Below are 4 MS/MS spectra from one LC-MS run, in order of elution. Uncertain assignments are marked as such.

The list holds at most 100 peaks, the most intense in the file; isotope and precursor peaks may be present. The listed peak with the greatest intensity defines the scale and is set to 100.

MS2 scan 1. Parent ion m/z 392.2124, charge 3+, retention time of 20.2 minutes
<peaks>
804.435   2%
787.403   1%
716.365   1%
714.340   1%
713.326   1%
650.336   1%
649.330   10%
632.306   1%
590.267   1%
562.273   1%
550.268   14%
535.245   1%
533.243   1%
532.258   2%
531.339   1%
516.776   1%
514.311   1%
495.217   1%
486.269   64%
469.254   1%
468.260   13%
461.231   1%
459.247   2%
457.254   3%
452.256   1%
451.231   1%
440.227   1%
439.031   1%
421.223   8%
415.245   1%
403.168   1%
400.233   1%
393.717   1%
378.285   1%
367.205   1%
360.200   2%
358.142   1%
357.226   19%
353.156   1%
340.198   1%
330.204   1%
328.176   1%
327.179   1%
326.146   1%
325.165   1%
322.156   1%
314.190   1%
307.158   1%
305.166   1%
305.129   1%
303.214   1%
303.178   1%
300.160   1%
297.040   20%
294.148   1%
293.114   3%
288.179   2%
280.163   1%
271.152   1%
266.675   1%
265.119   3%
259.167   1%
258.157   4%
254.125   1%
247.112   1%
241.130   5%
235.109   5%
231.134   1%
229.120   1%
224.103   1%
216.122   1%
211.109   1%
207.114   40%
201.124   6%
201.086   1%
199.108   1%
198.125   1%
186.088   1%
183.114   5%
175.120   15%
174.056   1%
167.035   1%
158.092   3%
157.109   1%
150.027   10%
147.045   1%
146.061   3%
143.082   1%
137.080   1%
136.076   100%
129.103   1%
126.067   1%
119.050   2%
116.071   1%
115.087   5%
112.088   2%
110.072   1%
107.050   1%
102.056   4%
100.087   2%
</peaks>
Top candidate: not identified

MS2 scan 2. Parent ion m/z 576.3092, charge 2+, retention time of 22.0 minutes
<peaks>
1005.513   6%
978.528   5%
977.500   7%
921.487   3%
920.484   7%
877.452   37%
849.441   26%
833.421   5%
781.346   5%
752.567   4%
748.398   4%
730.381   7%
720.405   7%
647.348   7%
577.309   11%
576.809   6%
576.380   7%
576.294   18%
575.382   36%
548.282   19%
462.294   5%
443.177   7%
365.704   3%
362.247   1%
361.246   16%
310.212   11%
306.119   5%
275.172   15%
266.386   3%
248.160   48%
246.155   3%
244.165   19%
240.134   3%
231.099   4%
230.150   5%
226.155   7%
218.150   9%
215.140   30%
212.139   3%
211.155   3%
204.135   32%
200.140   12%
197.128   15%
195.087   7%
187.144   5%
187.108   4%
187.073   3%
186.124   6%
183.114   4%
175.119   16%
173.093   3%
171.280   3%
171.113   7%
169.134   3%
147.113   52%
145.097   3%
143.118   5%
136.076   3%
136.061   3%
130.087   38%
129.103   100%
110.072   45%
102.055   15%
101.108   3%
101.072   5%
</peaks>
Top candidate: RVYEVTEAGK [strong, 95%]
Modified residues: none; Intensity explained: 45%; Source protein: Dipeptidase (HMPREF9195_01926, A0AA87NL07); Order taken from the database: R1-E4
Fragment matches: 101.108 K immonium | 102.055 E immonium | 129.103 y1-H2O | 130.087 y1-NH3 | 136.076 Y immonium | 147.113 y1 | 186.124 y2-H2O | 187.108 y2-NH3 | 204.135 y2 | 275.172 y3 | 365.704 b6-H2O(2+) | 548.282 b4 | 647.348 b5 | 720.405 a6 | 730.381 b6-H2O | 748.398 b6 | 877.452 b7 | 977.500 y9-H2O | 1005.513 b9

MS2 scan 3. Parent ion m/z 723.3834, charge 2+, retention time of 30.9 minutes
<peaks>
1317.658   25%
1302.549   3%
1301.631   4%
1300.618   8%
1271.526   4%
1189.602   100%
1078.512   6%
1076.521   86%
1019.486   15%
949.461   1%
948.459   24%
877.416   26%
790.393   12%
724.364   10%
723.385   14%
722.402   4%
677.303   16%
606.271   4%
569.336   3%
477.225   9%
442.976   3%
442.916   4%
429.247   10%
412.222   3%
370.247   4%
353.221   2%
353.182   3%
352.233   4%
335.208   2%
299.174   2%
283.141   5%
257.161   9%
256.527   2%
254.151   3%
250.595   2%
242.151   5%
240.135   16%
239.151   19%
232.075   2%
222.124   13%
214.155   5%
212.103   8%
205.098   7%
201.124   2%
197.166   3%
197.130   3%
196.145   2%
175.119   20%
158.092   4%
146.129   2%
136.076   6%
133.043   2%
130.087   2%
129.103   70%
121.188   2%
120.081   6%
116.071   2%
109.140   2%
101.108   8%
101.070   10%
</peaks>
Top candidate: unknown

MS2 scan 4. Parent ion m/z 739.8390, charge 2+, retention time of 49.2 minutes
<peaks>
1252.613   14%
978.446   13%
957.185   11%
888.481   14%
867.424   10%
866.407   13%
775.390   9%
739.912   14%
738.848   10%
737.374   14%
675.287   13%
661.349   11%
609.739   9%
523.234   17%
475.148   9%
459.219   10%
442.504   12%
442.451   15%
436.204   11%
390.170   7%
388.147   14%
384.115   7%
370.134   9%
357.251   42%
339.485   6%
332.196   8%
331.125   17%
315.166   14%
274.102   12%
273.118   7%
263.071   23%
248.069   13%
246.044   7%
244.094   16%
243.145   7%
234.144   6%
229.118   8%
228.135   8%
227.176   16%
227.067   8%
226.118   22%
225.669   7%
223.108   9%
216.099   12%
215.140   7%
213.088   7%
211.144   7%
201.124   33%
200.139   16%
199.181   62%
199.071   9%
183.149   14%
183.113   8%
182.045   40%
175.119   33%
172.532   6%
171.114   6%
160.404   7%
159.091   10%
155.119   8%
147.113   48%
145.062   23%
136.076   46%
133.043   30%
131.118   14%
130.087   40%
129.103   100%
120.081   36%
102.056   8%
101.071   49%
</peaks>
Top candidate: no peptide assigned

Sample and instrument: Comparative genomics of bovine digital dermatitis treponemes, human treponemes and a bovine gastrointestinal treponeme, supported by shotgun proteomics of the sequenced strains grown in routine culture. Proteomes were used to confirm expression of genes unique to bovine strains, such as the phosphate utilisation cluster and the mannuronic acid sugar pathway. Sample details: organism: Treponema sp. T19; material: cell pellet. For digestion, trypsin was used. Analysis was carried out on Q Exactive.